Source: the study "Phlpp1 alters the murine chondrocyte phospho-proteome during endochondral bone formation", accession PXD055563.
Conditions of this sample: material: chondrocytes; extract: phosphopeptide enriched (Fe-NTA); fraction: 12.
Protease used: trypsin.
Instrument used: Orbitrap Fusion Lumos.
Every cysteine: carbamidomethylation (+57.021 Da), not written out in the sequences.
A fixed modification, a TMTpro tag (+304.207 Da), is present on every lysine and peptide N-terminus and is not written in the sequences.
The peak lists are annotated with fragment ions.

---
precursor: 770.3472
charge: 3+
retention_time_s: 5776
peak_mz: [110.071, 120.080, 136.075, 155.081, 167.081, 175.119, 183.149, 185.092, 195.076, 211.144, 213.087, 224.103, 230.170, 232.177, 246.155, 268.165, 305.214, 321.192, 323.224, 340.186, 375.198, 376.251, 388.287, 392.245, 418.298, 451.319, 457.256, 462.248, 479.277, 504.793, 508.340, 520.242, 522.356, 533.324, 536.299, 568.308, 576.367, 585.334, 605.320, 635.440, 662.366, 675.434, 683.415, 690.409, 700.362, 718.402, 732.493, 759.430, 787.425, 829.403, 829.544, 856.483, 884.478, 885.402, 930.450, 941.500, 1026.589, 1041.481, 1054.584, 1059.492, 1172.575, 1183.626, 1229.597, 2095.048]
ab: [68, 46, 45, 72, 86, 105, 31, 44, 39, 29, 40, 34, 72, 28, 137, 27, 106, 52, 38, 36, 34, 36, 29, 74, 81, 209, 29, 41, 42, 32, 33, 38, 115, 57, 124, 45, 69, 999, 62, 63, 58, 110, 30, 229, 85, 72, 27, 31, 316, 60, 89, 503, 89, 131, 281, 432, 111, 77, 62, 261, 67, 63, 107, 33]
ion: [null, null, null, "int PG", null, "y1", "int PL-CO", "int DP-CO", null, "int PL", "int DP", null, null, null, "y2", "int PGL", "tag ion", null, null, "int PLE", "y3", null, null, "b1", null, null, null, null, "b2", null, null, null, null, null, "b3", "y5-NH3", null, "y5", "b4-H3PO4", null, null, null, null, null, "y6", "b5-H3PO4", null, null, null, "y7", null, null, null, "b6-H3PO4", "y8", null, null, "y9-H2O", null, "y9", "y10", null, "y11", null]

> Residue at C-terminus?
R, that is, arginine.

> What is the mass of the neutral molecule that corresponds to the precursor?
2308.020 Da [(m/z − 1.00728) × 3].

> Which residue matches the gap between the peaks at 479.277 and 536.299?
Observed difference: 57.022. Matching residue: glycine (G). Residue mass: 57.021.

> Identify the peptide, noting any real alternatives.
SSGS(+79.97)LS(+79.97)PGLETEDPLEAR (firm)